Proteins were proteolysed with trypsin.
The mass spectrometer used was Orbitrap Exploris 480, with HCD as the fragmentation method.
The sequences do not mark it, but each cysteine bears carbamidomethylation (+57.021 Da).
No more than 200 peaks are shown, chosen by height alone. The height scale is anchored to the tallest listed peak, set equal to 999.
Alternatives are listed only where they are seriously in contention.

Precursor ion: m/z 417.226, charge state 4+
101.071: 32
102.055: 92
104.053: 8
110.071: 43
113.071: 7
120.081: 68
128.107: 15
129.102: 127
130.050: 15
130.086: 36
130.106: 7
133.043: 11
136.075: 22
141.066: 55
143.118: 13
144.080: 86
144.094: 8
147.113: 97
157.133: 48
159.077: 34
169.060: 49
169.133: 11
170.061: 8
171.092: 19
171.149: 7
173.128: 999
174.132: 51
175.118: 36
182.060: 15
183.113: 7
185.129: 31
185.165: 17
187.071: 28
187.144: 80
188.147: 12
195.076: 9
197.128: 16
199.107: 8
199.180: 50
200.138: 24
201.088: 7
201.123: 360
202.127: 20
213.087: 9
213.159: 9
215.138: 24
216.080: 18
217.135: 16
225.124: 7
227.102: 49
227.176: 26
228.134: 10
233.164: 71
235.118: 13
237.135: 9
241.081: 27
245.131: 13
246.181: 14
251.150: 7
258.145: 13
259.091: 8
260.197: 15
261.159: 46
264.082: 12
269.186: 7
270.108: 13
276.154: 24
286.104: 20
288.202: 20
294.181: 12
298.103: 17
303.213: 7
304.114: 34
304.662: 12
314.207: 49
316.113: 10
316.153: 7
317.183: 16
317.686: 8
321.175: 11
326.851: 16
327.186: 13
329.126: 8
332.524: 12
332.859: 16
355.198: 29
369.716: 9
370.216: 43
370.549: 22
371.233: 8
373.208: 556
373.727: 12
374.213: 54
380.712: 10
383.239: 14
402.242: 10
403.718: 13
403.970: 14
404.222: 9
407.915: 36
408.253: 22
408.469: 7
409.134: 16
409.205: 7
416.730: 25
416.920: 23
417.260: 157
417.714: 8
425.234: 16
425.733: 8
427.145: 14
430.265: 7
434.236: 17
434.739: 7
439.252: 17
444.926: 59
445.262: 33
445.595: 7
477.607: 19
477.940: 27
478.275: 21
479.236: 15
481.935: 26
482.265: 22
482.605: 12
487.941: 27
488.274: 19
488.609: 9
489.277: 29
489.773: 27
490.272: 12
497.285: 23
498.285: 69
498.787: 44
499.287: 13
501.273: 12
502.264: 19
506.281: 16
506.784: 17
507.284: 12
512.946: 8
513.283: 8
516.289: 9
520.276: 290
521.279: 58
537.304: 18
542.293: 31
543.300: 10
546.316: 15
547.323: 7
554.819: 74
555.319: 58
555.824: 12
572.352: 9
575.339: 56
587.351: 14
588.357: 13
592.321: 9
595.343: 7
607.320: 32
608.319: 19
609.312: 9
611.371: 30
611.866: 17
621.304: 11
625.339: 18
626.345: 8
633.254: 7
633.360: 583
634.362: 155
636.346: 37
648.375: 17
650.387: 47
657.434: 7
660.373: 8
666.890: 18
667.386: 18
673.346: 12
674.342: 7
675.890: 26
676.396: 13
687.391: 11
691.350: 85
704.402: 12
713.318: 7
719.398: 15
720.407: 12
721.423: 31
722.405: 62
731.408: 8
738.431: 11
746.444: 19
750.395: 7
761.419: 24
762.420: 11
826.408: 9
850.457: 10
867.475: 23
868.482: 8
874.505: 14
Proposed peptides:
1. EGEELIKELQNHVK: 0.99
Modifications: none
Elemental formula: C72H120N20O25
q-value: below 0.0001
Labelled peaks: 147.113 y1+; 246.181 y2+; 383.239 y3+; 497.285 y4+; 625.339 y5+; 738.431 y6+; 369.716 y6++; 867.475 y7+; 434.236 y7++; 498.285 y8++; 332.524 y8+++; 370.216 y9+++; 611.371 y10++; 407.915 y10+++; 675.890 y11++; 512.946 y13+++; 187.071 b2+; 316.113 b3+; 129.102 y1-H2O+; 130.086 y1-NH3+; 304.662 y5-NH3++; 425.234 y7-H2O++; 489.277 y8-H2O++; 489.773 y8-NH3++; 546.316 y9-NH3++; 666.890 y11-H2O++; 731.408 y12-H2O++; 169.060 b2-H2O+; 298.103 b3-H2O+; 427.145 b4-H2O+; 102.055 a1+; 159.077 a2+; 101.071 Imm-Q; 110.071 Imm-H; 130.106 y1-H2O+ 13C; 170.061 b2-H2O+ 13C; 370.549 y9+++ 13C; 408.253 y10+++ 13C; 425.733 y7-H2O++ 13C; 434.739 y7++ 13C; 490.272 y8-NH3++ 13C; 498.787 y8++ 13C; 499.287 y8++ 13C2; 513.283 y13+++ 13C; 626.345 y5+ 13C; 667.386 y11-H2O++ 13C; 676.396 y11++ 13C; 868.482 y7+ 13C